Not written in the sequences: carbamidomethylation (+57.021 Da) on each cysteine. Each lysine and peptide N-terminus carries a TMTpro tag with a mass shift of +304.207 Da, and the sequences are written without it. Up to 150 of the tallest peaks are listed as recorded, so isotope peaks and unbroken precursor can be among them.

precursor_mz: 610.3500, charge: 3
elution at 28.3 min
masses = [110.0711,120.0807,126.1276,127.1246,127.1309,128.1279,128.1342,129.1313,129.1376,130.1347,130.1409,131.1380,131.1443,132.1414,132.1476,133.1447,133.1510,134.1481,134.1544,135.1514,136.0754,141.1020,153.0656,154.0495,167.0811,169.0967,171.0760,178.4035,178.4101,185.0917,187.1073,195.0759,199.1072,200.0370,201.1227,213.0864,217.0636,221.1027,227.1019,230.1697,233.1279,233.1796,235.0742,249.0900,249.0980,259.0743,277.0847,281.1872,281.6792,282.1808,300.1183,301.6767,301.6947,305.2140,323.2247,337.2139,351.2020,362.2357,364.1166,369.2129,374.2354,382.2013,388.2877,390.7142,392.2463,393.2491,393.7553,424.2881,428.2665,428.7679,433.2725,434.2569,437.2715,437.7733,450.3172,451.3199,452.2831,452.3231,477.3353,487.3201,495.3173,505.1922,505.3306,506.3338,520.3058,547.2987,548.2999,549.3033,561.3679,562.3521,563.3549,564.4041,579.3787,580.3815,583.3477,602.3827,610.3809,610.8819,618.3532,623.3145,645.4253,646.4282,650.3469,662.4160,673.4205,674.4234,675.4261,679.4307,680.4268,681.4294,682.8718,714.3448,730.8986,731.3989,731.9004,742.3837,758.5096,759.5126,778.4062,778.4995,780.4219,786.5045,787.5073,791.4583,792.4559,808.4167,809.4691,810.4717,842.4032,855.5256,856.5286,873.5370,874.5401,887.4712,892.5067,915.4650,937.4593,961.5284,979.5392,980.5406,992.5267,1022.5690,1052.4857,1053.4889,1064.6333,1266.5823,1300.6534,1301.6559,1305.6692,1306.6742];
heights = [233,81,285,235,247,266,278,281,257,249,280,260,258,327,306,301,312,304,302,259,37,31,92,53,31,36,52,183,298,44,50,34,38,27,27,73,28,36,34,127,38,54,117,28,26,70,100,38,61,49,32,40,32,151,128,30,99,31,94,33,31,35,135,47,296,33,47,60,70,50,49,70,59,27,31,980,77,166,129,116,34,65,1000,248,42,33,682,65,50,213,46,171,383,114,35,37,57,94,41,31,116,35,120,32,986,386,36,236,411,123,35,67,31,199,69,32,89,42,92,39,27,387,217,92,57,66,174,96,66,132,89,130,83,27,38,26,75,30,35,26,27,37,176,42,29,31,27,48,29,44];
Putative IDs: {"SIPALSM(ox)ETQK": "secure, 99%"}
Elemental formula: C67[13C]14H139N15[15N]4O25S
Precursor error: +1.1 ppm
Backbone bonds with an ion: 10 of 10
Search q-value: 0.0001
Protein match: Chromosome alignment-maintaining phosphoprotein 1 (CHAMP1, Q96JM3)
Location: 126-136
Protein's organism: Homo sapiens
Neutral mass: 1828.028 Da
Residues whose order the peaks leave open: none
Assigned peaks: [(451.3199, "y1"), (579.3787, "y2"), (680.4268, "y3"), (809.4691, "y4"), (392.2463, "b1"), (505.3306, "b2"), (602.3827, "b3"), (673.4205, "b4"), (786.5045, "b5"), (873.5370, "b6"), (561.3679, "y2-18"), (562.3521, "y2-17"), (281.6792, "y2-17^2+"), (662.4160, "y3-18"), (791.4583, "y4-18"), (892.5067, "y5-64"), (979.5392, "y6-64"), (487.3201, "b2-18"), (855.5256, "b6-18"), (477.3353, "a2"), (645.4253, "a4"), (758.5096, "a5"), (141.1020, "internal-PA-28"), (169.0967, "internal-PA"), (201.1227, "internal-LS"), (217.0636, "internal-SM(ox)-18"), (235.0742, "internal-SM(ox)"), (249.0900, "internal-M(ox)E-28"), (259.0743, "internal-M(ox)E-18"), (277.0847, "internal-M(ox)E"), (282.1808, "internal-IPA"), (364.1166, "internal-SM(ox)E"), (369.2129, "internal-PALS"), (305.2140, "tag ion"), (126.1276, "tag reporter"), (127.1246, "tag reporter"), (127.1309, "tag reporter"), (128.1279, "tag reporter"), (128.1342, "tag reporter"), (129.1313, "tag reporter"), (129.1376, "tag reporter"), (130.1347, "tag reporter"), (130.1409, "tag reporter"), (131.1380, "tag reporter"), (131.1443, "tag reporter"), (132.1414, "tag reporter"), (132.1476, "tag reporter"), (133.1447, "tag reporter"), (133.1510, "tag reporter"), (134.1481, "tag reporter"), (134.1544, "tag reporter"), (135.1514, "tag reporter"), (393.2491, "b1 M+1"), (452.3231, "y1 M+1"), (506.3338, "b2 M+1"), (563.3549, "y2-17 M+1"), (580.3815, "y2 M+1"), (646.4282, "a4 M+1"), (674.4234, "b4 M+1"), (675.4261, "b4 M+2"), (681.4294, "y3 M+1"), (759.5126, "a5 M+1"), (787.5073, "b5 M+1"), (792.4559, "y4-18 M+1"), (810.4717, "y4 M+1"), (856.5286, "b6-18 M+1"), (874.5401, "b6 M+1"), (980.5406, "y6-64 M+1")]

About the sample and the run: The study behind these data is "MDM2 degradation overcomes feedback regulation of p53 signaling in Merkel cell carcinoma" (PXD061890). Taxonomy: Homo sapiens. Peptides were generated by digestion with trypsin. Peptides were fragmented with HCD and the spectra were recorded on Orbitrap Fusion Lumos.